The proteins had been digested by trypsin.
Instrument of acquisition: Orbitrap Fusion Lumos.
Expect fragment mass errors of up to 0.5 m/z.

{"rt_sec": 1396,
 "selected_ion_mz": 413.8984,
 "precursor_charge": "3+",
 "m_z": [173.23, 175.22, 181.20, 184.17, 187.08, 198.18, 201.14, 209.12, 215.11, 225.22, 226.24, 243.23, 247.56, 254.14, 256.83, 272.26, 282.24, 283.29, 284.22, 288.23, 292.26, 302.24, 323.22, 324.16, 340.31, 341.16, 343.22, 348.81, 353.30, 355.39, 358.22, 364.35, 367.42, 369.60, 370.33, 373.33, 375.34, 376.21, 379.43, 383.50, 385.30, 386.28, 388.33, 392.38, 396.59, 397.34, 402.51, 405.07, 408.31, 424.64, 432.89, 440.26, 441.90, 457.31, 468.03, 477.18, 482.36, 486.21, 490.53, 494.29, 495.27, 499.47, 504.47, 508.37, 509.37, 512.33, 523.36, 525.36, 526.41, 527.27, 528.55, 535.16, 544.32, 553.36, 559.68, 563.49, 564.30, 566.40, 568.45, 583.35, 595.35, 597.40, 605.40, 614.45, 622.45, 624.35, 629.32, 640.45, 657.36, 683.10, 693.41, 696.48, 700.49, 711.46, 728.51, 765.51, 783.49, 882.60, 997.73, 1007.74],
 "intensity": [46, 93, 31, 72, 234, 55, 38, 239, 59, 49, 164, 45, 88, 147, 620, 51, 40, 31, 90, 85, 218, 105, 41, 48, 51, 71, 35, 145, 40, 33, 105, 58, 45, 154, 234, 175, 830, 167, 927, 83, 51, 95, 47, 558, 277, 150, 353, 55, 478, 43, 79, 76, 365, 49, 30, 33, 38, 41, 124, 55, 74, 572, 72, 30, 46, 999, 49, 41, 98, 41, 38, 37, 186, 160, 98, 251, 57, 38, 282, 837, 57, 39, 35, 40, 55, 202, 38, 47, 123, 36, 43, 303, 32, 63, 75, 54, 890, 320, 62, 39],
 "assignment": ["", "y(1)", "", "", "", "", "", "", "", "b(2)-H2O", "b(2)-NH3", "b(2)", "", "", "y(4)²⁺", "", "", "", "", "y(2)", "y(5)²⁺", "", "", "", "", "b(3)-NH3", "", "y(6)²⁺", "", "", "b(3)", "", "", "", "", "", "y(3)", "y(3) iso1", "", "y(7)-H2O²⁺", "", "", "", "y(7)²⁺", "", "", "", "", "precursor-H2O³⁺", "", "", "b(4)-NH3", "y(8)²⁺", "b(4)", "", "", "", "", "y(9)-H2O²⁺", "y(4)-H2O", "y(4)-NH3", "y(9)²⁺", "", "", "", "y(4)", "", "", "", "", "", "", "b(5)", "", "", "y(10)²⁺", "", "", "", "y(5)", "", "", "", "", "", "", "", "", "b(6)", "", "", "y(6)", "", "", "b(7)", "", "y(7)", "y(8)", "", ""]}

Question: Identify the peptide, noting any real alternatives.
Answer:
  NKDVSLAHSLR (0.99)

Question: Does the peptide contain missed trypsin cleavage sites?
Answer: Missed sites: 1, after K2.